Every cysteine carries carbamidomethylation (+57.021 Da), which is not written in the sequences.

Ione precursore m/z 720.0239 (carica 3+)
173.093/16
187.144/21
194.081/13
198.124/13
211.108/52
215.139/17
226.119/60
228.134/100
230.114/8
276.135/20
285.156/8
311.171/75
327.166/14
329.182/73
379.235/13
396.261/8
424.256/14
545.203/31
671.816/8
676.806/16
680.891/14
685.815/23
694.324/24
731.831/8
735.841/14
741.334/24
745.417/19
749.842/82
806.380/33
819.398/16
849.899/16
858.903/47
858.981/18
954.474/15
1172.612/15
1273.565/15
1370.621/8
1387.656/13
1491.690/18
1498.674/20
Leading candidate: GVAIFATQFNMEVEIITSGM
Assignment confidence: 60%
Other contenders: none
Peak labels:
y12: 1370.62
y13: 1498.67
b3: 228.13

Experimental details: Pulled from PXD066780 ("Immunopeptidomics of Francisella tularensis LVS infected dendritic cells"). Digestion enzyme: none used. Spectrometer: Q Exactive.